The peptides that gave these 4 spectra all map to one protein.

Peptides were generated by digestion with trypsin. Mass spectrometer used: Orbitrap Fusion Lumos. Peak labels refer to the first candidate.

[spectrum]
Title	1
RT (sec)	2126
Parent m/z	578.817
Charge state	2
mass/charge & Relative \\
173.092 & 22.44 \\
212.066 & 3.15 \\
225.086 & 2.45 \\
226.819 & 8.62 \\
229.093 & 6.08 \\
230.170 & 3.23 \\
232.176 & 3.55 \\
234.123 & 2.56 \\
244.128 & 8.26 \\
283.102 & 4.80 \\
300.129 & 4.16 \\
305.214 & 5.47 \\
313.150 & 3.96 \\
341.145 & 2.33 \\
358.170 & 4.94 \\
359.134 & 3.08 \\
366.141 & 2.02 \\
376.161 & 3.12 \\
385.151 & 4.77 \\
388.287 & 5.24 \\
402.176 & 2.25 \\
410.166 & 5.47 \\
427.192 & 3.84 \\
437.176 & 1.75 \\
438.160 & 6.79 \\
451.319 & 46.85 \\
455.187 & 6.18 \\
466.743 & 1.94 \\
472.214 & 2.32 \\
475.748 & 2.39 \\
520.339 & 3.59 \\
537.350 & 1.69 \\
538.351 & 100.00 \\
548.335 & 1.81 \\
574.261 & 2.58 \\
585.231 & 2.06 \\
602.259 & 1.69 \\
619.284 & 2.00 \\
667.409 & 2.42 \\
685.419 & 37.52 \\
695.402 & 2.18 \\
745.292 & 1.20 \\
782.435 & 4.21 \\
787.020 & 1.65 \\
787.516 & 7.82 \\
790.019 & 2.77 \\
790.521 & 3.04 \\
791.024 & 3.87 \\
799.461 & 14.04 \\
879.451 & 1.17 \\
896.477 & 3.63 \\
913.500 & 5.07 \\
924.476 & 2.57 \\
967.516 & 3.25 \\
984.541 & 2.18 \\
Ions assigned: 538.351 [y2], 451.319 [y1], 685.419 [y3], 173.092 [b2], 799.461 [y4], 244.128 [b3], 455.187 [b5-NH3], 229.093 [int. NN], 305.214 [intact tag], 913.500 [y5], 358.170 [b4], 782.435 [y4-NH3], 300.129 [int. ANN], 896.477 [y5-NH3], 520.339 [y2-H2O], 967.516 [y6-NH3], 376.161 [int. NNF], 667.409 [y3-H2O], 341.145 [b4-NH3], 472.214 [b5], 984.541 [y6], 619.284 [b6], 602.259 [b6-NH3]
Leading candidate: TAANNFSK(+304.21) (prob. 99%)

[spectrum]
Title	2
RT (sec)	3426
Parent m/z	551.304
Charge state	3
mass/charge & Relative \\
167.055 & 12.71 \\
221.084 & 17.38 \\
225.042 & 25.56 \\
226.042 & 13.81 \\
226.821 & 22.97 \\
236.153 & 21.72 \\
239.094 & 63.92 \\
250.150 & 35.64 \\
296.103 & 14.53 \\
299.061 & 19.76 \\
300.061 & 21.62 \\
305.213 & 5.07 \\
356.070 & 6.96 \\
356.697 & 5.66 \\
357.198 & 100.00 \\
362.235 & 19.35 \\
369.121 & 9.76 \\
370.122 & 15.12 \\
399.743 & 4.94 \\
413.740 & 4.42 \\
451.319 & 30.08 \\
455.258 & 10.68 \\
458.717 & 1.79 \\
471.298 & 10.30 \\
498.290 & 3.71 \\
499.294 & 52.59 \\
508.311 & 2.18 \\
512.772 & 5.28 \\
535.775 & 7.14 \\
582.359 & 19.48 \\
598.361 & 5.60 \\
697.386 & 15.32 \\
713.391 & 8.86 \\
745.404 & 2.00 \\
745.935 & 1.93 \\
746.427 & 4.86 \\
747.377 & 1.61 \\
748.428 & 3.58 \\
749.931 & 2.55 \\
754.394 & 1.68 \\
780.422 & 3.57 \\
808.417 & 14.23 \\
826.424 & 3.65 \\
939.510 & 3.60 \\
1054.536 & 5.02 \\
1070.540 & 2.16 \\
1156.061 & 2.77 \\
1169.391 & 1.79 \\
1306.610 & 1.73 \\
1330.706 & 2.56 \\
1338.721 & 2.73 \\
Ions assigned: 357.198 [b4²⁺], 499.294 [b2], 250.150 [b2²⁺], 451.319 [y1], 582.359 [y2], 362.235 [b1], 697.386 [y3], 808.417 [y4-H2O], 471.298 [a2], 713.391 [b4], 535.775 [b7²⁺], 598.361 [b3], 305.213 [intact tag], 1054.536 [y6], 413.740 [b5²⁺], 826.424 [y4], 939.510 [y5], 1070.540 [b7]
Leading candidate: (+304.21)-GHVDLT(+27.99)DMK(+304.21) (prob. 90%)

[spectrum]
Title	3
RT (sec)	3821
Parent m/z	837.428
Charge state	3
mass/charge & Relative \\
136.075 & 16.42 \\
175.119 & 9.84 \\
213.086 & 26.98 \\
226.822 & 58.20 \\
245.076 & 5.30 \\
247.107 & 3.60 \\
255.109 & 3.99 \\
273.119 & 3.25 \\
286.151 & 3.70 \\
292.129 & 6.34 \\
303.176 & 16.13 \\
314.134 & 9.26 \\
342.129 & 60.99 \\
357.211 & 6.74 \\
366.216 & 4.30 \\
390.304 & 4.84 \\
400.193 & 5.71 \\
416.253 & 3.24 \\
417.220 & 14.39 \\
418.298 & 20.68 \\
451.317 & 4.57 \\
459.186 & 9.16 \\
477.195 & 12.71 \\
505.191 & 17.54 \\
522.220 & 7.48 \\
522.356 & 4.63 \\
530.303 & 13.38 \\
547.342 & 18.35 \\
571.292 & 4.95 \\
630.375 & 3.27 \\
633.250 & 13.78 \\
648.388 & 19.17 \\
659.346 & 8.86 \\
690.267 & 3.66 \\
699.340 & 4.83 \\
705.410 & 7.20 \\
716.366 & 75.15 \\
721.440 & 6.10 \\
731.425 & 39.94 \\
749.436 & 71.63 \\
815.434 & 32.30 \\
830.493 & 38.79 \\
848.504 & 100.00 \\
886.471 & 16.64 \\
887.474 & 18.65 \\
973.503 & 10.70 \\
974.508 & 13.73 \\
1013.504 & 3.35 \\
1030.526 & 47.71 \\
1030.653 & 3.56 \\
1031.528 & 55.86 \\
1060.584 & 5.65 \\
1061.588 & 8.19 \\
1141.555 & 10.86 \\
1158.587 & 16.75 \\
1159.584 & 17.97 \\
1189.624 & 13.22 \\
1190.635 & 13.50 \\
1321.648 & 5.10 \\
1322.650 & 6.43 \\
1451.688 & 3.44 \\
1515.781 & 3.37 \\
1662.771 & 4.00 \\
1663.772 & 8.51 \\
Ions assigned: 848.504 [b5], 716.366 [y6], 749.436 [b4], 342.129 [int. PDE], 1031.528 [y10 13C], 1030.526 [y10], 731.425 [b4-H2O], 830.493 [b5-H2O], 815.434 [y7], 213.086 [int. PD], 418.298 [b1], 648.388 [b3], 887.474 [y8 13C], 547.342 [b2], 1159.584 [y11 13C], 505.191 [int. PDEY], 1158.587 [y11], 886.471 [y8], 136.075 [Y immonium], 303.176 [y2], 417.220 [y3], 633.250 [int. PDEYQ], 1190.635 [b8 13C], 530.303 [y4], 1189.624 [b8], 1141.555 [y11-NH3], 973.503 [y9], 175.119 [y1], 659.346 [y5], 1322.650 [y12 13C], 292.129 [int. YQ], 721.440 [a4], 400.193 [y3-NH3], 1060.584 [b7], 245.076 [int. DE], 1321.648 [y12], 390.304 [a1], 699.340 [y6-NH3], 1662.771 [y15], 255.109 [int. QGS-H2O], 286.151 [y2-NH3], 690.267 [int. PDEYQG], 1013.504 [y10-NH3], 630.375 [b3-H2O], 273.119 [int. QGS]
Leading candidate: (+304.21)-LETTVPDEYQGSAVGQ(+0.98)INQR (prob. 99%)

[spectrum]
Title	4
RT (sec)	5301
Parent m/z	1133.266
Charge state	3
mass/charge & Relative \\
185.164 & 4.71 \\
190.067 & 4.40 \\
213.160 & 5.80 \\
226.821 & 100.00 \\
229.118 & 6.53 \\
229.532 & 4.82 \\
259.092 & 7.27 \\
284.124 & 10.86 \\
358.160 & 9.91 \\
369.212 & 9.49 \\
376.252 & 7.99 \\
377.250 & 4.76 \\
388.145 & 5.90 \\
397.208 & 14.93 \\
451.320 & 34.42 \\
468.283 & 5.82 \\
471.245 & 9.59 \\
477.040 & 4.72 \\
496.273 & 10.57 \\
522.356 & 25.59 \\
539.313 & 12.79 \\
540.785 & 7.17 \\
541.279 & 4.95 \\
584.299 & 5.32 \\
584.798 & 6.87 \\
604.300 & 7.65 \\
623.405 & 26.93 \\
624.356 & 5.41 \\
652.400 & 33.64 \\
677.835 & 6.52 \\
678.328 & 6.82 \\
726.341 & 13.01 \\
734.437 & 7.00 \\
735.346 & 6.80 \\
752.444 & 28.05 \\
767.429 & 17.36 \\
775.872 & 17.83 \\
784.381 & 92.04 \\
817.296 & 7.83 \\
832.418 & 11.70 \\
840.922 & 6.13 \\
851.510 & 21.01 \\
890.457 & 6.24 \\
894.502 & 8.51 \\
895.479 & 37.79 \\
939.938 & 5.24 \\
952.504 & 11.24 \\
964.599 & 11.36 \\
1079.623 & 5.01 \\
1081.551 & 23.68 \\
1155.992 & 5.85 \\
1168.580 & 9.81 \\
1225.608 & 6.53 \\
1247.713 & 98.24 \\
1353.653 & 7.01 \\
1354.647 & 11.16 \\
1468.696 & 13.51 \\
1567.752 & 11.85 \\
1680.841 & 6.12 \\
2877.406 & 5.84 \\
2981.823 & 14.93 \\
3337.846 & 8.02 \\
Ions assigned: 1247.713 [y9], 895.479 [b5], 451.320 [y1], 652.400 [b3], 752.444 [y4], 623.405 [y3], 522.356 [y2], 1081.551 [b7], 851.510 [y5], 767.429 [b4], 397.208 [int. IPAD], 1468.696 [b11], 539.313 [b2], 1567.752 [b12], 964.599 [y6], 952.504 [b6], 1354.647 [b10], 284.124 [int. PAD], 496.273 [int. PADLV], 358.160 [int. VEE], 1168.580 [b8], 471.245 [int. LVEE], 376.252 [b1], 259.092 [int. EE], 734.437 [y4-H2O], 229.118 [int. IN(+0.98)], 1225.608 [b9], 1680.841 [b13], 388.145 [int. SGEN], 213.160 [int. VL], 624.356 [y9²⁺], 1079.623 [y7], 185.164 [int. VL-CO]
Leading candidate: (+304.21)-AYIN(+0.98)QGESGENVLVEEIPADLVETAK(+304.21) (prob. 98%)

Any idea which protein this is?
Elongation factor G 2 (fusA2, Q6MP77).

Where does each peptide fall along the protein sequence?
GHVDLTDMK (177-185), AYINQGESGENVLVEEIPADLVETAK (186-211), TAANNFSK (418-425), LETTVPDEYQGSAVGQINQR (610-629).

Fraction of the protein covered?
63 of 702 residues, which is 9%.